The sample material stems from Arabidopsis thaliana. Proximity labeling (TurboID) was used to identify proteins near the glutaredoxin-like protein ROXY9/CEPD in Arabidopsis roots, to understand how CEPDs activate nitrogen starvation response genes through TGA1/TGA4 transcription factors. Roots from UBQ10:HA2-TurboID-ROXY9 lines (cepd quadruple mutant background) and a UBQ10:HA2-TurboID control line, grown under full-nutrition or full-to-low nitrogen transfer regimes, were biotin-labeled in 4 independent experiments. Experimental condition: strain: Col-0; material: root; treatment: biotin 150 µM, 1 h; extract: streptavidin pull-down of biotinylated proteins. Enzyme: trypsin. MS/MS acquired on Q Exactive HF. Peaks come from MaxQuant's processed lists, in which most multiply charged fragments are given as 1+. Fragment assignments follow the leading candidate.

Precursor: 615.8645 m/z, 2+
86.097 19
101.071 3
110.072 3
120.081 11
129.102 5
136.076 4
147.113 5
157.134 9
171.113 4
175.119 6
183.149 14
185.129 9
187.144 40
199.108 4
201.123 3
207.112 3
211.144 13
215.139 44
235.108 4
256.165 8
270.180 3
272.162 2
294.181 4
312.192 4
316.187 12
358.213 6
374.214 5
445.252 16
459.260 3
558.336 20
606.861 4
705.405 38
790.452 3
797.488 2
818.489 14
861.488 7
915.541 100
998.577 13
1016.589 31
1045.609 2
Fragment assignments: y1 +R = 175.12; y3 +AQ = 374.21; y4 +A = 445.25; y5 +I = 558.34; y6 +F = 705.41; y7 +L = 818.49; y8 +P = 915.54; y9 +T = 1016.59; b2 +TL = 215.14; b3 +T = 316.19; y9-H2O = 998.58; a2 = 187.14; precursor-H2O(2+) = 606.86; internal IA-CO = 157.13; internal TP-CO = 171.11; internal PL-CO = 183.15; internal IA = 185.13; internal TP = 199.11; internal PL = 211.14; internal IAA = 256.17; internal LTP-H2O = 294.18; internal LTP = 312.19; internal PLF = 358.21; internal TPLF = 459.26; imm. L/I = 86.10; imm. Q = 101.07; imm. F = 120.08
Putative peptide: TLTPLFIAAQR
Conf.: confident
Other contenders: none in contention
Chemical formula: C57H95N15O15 | Precursor error: +1.0 ppm | Bonds covered: 8 of 10 | Precursor neutral mass: 1229.714 Da | Stretches of unproven order: T1-L2, A9-Q10